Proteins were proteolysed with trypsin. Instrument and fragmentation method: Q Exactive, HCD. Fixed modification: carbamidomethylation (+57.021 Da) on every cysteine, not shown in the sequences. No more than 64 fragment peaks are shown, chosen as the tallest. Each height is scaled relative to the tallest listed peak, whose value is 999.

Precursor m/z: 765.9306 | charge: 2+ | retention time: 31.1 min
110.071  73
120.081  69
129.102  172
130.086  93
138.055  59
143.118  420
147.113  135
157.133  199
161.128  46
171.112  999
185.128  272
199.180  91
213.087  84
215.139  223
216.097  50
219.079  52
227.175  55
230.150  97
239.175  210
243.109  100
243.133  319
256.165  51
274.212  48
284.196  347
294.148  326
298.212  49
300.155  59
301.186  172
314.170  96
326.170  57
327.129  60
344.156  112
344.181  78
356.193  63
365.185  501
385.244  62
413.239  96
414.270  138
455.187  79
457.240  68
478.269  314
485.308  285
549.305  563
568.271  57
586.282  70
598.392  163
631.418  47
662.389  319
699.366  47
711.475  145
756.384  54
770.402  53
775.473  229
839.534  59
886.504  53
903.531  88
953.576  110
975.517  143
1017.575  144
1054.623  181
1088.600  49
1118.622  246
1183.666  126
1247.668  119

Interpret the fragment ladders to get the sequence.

The neutral mass calculated from the precursor m/z 765.9306 and charge 2+ is 1529.847 Da.

Take water plus a proton (19.018) as the start and read the y series from the C-terminus:
y1 147.113: +128.095 = K
y2 294.148: +147.035 = M(+15.99)
y3 365.185: +71.037 = A
y4 478.269: +113.084 = L/I
y5 549.305: +71.036 = A
y6 662.389: +113.084 = L/I
y7 775.473: +113.084 = L/I
y8 903.531: +128.058 = Q
y9 1017.575: +114.044 = N
y10 1118.622: +101.047 = T
y11 1247.668: +129.046 = E
From the end of the y ladder to the whole peptide (MH+): 283.19 = a gap that this step does not resolve

The b series goes from the N-terminus, and its starting value is a proton (1.007):
b2 171.112: +170.105 = a gap that fits A + V, or G + L/I (order open)
b3 284.196: +113.084 = L/I
b4 413.239: +129.043 = E
b 756.384: +343.145 = a gap that this step does not resolve

Partial sequence: {170.105}LETNQLLALAM[+15.9949]K. Read L as L or I.

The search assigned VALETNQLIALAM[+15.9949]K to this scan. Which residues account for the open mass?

- VA: calculated 170.106, observed 170.105
Whole peptide: calculated 1529.849 Da, measured 1529.847.

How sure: 0.99
Peak labels: y1-H2O 129.102, y1-NH3 130.086, a2 143.118, y1 147.113, int(AL-CO) 157.133, b2 171.112, int(AL) 185.128, int(LI-CO) 199.180, int(LE-CO) 215.139, int(TN) 216.097, int(AM[+15.9949]) 219.079, int(LI) 227.175, y2-CH4SO 230.150, int(NQ) 243.109, int(LE) 243.133, int(ALA) 256.165, b3 284.196, y2 294.148, int(LIA) 298.212, y3-CH4SO 301.186, int(ALE) 314.170, int(LET-H2O) 326.170, int(TNQ) 344.156, int(LET) 344.181, int(NQL) 356.193, y3 365.185, a4 385.244, b4 413.239, y4-CH4SO 414.270, int(TNQL) 457.240, y4 478.269, y5-CH4SO 485.308, y5 549.305, y6-CH4SO 598.392, y6 662.389, y7-CH4SO 711.475, b7 756.384, y7 775.473, y8-CH4SO 839.534, y8-NH3 886.504, y8 903.531, y9-CH4SO 953.576, y9 1017.575, y10-CH4SO 1054.623, y10 1118.622, y11-CH4SO 1183.666, y11 1247.668